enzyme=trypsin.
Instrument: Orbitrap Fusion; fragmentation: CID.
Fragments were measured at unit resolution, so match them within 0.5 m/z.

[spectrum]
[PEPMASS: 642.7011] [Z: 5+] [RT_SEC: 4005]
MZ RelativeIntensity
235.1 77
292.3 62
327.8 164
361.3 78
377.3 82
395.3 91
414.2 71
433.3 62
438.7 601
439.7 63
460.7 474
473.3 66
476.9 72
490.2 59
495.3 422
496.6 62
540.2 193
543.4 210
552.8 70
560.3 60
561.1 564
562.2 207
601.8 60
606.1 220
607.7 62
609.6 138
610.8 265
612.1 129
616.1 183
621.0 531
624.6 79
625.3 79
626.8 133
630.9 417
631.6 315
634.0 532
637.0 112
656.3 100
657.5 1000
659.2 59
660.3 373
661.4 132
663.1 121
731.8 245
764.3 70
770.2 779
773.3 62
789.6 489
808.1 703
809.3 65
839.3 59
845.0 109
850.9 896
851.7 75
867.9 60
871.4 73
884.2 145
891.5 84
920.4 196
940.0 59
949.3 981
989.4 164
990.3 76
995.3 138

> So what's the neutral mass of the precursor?
The neutral mass is 3208.469 Da, from (m/z − 1.00728) × 5.

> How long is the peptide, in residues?
A total of 27 residues.

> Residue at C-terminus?
It is arginine (R).

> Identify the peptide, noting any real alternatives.
1. (+229.16)-MVTVEIDGDHPDNEDPHPHNAVAEGER	99%

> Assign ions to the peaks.
* 490.2 = y4
* 561.1 = y5
* 540.2 = y10^2
* 657.5 = y12^2
* 731.8 = y20^3
* 808.1 = y22^3
* 395.3 = b5^2
* 891.5 = b14^2
* 949.3 = b15^2
* 473.3 = y4-NH3
* 543.4 = b3-H2O or y5-H2O
* 660.3 = y6 or b4
* 770.2 = y21^3 or b12^2
* 850.9 = y23^3 or b21^3
* 562.2 = y5 iso1

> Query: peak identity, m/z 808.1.
Ion y22^3 is the peak at m/z 808.1: the last 22 residues (IDGDHPDNEDPHPHNAVAEGER), charge 3+.

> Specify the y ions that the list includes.
y4, y5, y10, y12, y20 and y22.

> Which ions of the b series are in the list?
b5, b14 and b15.

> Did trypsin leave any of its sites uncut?
Count: 0.